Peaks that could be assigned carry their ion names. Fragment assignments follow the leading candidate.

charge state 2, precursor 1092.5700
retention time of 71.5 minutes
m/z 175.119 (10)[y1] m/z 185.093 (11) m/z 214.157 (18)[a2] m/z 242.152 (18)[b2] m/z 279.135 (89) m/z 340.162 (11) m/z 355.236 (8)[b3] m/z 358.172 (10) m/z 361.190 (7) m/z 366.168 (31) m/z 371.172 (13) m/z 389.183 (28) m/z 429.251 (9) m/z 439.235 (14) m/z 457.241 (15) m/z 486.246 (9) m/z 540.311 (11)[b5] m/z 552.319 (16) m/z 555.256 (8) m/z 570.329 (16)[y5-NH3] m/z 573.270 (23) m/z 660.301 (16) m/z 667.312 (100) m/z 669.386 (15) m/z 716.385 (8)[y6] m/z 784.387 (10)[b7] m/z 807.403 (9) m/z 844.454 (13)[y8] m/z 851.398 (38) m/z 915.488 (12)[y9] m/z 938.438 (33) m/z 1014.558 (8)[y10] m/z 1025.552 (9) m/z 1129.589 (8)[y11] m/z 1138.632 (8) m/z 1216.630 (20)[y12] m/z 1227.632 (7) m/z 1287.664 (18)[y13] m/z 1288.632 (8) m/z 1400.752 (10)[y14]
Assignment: [+57.0215]-ALINADELASDVAGAEALLDR, probability 70%
Measured neutral mass: 2183.125 Da

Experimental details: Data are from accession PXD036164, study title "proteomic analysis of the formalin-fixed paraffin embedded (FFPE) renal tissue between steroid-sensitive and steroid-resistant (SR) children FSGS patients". The sample was prepared from Homo sapiens. Sample conditions: material: kidney biopsy, formalin-fixed paraffin-embedded; clinical group: focal segmental glomerulosclerosis (children). Enzymatic digestion was performed using trypsin. Mass spectrometer Q Exactive HF, fragmentation HCD.